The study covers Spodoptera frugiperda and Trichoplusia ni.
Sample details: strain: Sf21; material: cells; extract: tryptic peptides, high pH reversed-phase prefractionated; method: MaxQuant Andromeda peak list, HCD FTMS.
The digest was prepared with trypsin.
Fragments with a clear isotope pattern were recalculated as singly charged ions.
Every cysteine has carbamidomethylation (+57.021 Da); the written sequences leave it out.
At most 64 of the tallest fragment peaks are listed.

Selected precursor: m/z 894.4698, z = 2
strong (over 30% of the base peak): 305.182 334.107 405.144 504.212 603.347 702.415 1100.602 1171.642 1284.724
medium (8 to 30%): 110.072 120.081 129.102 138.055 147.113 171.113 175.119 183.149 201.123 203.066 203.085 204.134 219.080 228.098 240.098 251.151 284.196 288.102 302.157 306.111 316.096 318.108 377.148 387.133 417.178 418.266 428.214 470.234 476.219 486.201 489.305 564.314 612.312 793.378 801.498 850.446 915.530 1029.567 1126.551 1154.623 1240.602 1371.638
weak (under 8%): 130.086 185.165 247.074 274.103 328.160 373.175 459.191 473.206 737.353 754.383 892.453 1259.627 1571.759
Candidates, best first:
1. SDMAVLAANNVVNALTGK (99%)
Elemental formula: C75H130N22O26S
Monoisotopic mass: 1786.9247 Da
Precursor error: +0.2 ppm
Intensity explained: 70%
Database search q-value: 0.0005
Measured neutral mass: 1786.925 Da
Peaks accounted for: y(1)-H2O at 129.102, y(1)-NH3 at 130.086, y(1) at 147.113, int AV at 171.113, b(2) at 203.066, int MA at 203.085, y(2) at 204.134, int DM-CO at 219.080, int DM at 247.074, int AVL at 284.196, y(3) at 305.182, a(3) at 306.111, b(3)-H2O at 316.096, int NNV at 328.160, b(3) at 334.107, a(4) at 377.148, b(4)-H2O at 387.133, b(4) at 405.144, int DMAV at 417.178, y(4) at 418.266, a(5) at 476.219, b(5)-H2O at 486.201, y(5) at 489.305, b(5) at 504.212, y(6) at 603.347, y(7) at 702.415, y(9) at 915.530, y(10) at 1029.567, y(11) at 1100.602, y(12)-NH3 at 1154.623, y(12) at 1171.642, y(13) at 1284.724